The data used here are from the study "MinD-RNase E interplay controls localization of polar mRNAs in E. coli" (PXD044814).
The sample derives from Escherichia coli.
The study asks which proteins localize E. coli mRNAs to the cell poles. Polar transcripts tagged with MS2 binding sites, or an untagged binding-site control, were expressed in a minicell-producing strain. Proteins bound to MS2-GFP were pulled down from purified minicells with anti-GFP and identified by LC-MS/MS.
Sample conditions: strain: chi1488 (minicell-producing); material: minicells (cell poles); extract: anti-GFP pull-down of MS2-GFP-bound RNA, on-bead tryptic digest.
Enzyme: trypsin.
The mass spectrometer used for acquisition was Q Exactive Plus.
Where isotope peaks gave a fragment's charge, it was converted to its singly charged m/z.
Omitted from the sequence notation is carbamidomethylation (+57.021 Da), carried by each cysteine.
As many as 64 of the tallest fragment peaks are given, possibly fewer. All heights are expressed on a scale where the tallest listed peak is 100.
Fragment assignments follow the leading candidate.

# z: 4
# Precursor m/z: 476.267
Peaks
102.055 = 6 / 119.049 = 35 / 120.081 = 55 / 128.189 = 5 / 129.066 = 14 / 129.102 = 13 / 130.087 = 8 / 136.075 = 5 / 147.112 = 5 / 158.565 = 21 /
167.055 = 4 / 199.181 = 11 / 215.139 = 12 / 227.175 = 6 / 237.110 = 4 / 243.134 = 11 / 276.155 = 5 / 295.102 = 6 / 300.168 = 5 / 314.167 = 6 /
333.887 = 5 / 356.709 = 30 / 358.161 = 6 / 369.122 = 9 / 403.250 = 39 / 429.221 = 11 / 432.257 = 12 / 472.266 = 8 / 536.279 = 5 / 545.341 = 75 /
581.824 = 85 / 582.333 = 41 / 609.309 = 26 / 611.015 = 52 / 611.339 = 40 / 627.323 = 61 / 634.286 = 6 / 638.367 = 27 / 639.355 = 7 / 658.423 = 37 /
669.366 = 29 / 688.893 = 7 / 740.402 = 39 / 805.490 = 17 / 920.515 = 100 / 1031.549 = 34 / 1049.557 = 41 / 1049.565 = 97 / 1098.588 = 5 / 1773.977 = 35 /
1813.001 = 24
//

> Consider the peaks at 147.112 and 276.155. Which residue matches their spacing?
The step is 129.043; glutamate (E) has residue mass 129.043 and matches it.

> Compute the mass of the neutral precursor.
It comes to 1901.039 Da, via (m/z − 1.00728) × 4.

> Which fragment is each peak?
102.055	imm E
120.081	imm F
129.066	b2
129.102	y1-18
130.087	y1-17
147.112	y1
199.181	int LL-28
215.139	int TL
227.175	int LL
243.134	int LE
276.155	y2
314.167	b7^2
358.161	int LED
403.250	y6^2
429.221	b5
432.257	y3
545.341	y4
581.824	y9^2
609.309	b7-18
611.015	y16^3
627.323	b7
638.367	y10^2
658.423	y5
688.893	y11^2
740.402	b8
805.490	y6
920.515	y7
1031.549	y8-18
1049.565	y8
1773.977	y15
1813.001	y16-18

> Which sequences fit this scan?
AGSRGPTLLEDFILREK (99%)

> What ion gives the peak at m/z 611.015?
That's y16^3 at m/z 611.015, in other words the last 16 residues (GSRGPTLLEDFILREK), charge 3+.

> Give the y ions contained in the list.
y1, y2, y3, y4, y5, y6, y7, y8, y9, y10, y11, y15 and y16.

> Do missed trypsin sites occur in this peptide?
The sequence shows 2: after R4 and R15.